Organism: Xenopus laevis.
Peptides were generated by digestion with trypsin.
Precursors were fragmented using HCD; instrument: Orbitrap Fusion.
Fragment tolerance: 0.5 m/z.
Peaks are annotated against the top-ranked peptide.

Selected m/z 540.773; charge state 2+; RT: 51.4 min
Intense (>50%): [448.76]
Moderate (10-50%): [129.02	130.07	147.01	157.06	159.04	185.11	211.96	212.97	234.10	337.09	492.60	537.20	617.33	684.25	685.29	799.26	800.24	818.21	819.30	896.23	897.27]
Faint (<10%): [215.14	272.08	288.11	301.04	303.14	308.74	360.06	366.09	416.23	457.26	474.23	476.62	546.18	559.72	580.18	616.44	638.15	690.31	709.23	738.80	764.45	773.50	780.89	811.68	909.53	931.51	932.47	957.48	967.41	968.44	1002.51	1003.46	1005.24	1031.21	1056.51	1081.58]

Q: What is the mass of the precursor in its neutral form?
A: A neutral mass of 1079.531 Da follows from (m/z − 1.00728) × 2.

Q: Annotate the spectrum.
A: y1 at 147.01, y2 at 234.10, y3 at 337.09, y5 at 537.20, y6 at 684.25, y7 at 799.26, y8 at 896.23, y8^2+ at 448.76, y9 at 967.41, b2 at 185.11, y1-H2O at 129.02, a2 at 157.06, y6 M+1 at 685.29, y7 M+1 at 800.24, y8 M+1 at 897.27, y9 M+1 at 968.44

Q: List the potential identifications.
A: LAPDFSLCSK
How sure: 99%

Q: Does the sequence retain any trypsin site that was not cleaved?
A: None were missed.

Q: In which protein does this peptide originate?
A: XlZPA protein (xlZPA, Q32N43), residues 601 to 610; it is shared, with other genes numbering 2.

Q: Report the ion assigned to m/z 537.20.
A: The peak at m/z 537.20 is the ion y5, which here means the last 5 residues (SLCSK), charge 1+.